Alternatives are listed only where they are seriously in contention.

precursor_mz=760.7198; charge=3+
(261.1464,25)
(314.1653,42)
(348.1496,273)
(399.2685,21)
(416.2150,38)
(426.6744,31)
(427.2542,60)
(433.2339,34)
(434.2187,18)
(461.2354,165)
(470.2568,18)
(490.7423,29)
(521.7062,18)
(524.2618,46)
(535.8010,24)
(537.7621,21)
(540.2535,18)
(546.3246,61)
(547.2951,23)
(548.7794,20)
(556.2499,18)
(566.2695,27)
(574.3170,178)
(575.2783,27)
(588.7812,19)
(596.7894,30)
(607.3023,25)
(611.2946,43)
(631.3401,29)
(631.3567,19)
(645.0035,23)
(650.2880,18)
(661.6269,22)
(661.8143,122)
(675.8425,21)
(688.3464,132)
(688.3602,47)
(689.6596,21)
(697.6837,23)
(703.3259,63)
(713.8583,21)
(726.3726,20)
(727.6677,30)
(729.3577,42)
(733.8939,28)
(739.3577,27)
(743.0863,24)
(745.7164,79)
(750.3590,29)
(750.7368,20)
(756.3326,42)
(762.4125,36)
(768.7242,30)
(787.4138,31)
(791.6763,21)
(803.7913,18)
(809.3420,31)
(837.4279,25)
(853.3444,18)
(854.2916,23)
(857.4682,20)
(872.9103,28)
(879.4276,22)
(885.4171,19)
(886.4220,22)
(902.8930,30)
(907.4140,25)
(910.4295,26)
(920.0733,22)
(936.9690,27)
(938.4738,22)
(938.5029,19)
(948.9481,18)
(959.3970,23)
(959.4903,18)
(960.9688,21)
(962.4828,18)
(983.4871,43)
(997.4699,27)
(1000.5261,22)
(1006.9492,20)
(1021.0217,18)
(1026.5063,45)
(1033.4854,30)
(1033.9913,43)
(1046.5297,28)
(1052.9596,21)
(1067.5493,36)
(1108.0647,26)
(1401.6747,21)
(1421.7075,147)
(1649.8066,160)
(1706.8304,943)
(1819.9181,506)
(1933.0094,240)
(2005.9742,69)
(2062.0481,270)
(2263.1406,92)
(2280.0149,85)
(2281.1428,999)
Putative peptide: FAELLGEVVTDSTEKNLQMR (secure, 99%)
PTMs: none
Monoisotopic mass: 2279.1467 Da
Precursor error: -4.0 ppm
Share of listed intensity explained: 48%
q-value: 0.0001
Measured neutral mass: 2279.138 Da
Annotation:
  434.2187 y3
  547.2951 y4
  611.2946 y10 2+
  661.8143 y11 2+
  1421.7075 y12
  1649.8066 y14
  1706.8304 y15
  1819.9181 y16
  1933.0094 y17
  645.0035 y17 3+
  2062.0481 y18
  348.1496 b3
  461.2354 b4
  574.3170 b5
  631.3401 b6
  546.3246 a5
  427.2542 AELL internal

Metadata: The sample was digested using trypsin.